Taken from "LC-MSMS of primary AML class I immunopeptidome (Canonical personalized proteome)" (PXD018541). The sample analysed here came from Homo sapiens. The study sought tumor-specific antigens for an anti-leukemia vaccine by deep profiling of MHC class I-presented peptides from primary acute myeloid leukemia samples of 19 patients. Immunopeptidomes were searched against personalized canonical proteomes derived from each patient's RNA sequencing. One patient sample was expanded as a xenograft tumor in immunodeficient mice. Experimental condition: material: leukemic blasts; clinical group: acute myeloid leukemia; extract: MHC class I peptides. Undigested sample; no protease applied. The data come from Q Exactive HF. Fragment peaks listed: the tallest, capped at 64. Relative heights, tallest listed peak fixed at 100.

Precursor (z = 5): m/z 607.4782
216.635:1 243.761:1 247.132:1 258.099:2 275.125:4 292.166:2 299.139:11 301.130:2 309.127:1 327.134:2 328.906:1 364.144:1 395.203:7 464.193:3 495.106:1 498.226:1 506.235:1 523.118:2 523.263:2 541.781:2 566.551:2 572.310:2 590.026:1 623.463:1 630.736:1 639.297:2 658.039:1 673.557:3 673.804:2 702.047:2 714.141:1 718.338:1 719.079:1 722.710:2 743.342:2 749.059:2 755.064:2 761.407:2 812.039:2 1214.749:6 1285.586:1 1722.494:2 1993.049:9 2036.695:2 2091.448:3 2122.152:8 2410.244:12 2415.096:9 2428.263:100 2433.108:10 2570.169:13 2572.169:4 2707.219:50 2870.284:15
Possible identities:
1) YYHHPQDRDRYYRNYYGYQGYR [90%]
PTMs: none | Calculated mass: 3032.3491 Da | Explained intensity: 40% | Bond coverage: 7 of 21 | Neutral mass: 3032.355 Da
What each peak is:
a2: 299.14
b4++: 301.13
b2-H2O: 309.13
b2: 327.13
y3: 395.20
b3: 464.19
y4-NH3: 506.24
y4: 523.26
y6: 743.34
y19++: 1285.59
y18-H2O: 2415.10
y18: 2433.11
y19: 2570.17
y20: 2707.22
y21: 2870.28